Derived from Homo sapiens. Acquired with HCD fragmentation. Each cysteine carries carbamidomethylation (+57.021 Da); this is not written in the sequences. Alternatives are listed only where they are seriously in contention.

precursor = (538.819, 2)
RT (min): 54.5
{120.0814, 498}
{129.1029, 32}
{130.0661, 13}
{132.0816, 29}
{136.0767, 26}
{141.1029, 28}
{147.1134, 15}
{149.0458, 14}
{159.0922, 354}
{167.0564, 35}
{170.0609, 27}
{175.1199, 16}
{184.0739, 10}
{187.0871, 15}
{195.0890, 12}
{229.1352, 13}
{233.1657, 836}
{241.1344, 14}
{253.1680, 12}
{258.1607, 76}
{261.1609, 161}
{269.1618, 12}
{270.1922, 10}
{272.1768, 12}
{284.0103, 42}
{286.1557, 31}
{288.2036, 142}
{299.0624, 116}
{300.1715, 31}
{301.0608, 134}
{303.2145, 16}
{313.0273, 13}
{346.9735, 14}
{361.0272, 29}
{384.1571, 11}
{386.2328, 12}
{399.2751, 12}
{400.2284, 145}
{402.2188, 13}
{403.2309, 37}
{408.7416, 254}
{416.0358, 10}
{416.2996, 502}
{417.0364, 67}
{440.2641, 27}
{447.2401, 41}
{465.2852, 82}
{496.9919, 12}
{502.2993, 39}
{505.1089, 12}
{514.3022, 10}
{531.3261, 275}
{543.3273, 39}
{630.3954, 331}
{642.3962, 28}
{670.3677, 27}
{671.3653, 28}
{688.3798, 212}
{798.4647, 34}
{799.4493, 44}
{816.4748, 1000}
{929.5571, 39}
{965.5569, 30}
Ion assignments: F immonium at 120.0814; y1-H2O at 129.1029; y1 at 147.1134; W immonium at 159.0922; a2 at 233.1657; internal WV-CO at 258.1607; b2 at 261.1609; internal LR at 270.1922; internal IW-CO at 272.1768; internal WV at 286.1557; internal IW at 300.1715; y2 at 303.2145; y3-NH3 at 399.2751; y6-NH3^2 at 400.2284; y6^2 at 408.7416; y3 at 416.2996; b3 at 447.2401; y7^2 at 465.2852; y4-NH3 at 514.3022; y4 at 531.3261; y5 at 630.3954; y6-H2O at 798.4647; y6-NH3 at 799.4493; y6 at 816.4748; y7 at 929.5571
Leading candidate: FIWVDLRK
Probability: 99%
Runners-up: n/a
Theoretical neutral mass: 1075.6179 Da
Bonds covered: 7 of 7
Source protein: 1-aminocyclopropane-1-carboxylate synthase-like protein 1 (ACCS, Q96QU6)
Protein positions: 411-418
Protein's organism: Homo sapiens
Measured neutral mass: 1075.623 Da